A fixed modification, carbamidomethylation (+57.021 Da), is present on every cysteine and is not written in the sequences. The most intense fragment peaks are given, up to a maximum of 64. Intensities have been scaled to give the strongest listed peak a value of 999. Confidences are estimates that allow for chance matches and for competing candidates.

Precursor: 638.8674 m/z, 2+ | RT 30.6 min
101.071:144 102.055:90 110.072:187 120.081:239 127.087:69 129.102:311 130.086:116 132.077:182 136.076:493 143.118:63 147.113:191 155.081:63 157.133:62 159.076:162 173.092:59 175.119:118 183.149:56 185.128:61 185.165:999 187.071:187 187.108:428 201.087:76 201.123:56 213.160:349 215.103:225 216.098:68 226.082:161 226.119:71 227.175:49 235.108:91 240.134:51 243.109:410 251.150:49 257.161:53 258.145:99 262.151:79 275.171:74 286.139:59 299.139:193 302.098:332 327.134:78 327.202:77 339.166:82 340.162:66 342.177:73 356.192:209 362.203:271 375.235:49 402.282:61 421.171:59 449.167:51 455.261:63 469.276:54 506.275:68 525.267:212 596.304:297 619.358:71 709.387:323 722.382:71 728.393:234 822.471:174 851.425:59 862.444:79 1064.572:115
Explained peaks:
mz,ion
147.113,y1
275.171,y2
362.203,y3
525.267,y4
596.304,y5
709.387,y6
822.471,y7
1064.572,y9
213.160,b2
327.202,b3
455.261,b4
129.102,y1-H2O
130.086,y1-NH3
257.161,y2-H2O
258.145,y2-NH3
185.165,a2
342.177,int(VNQ)
356.192,int(NQL)
469.276,int(NQLL)
101.071,imm Q
136.076,imm Y
ID: LVNQLLAYSQK
How sure: 0.99
Formula: C58H97N15O17 | Calculated monoisotopic mass: 1275.7187 Da | Matched intensity: 48% | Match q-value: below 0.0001 | From protein: Small-conductance mechanosensitive channel (VSAL_II1036, B6ESU2) | Residues: 90-100 | Protein's organism: Aliivibrio salmonicida | Measured neutral mass: 1275.720 Da | Order not shown by the fragments: L1-V2

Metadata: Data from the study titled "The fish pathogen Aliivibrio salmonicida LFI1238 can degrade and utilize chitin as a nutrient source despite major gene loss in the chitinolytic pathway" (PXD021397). The biological source of the sample is Aliivibrio salmonicida LFI1238. Conditions of this sample: strain: LFI1238; medium: minimal medium with 1% beta-chitin as sole carbon source; time: mid-exponential phase. Digestion enzyme: trypsin. Instrument = Q Exactive; fragmentation = HCD.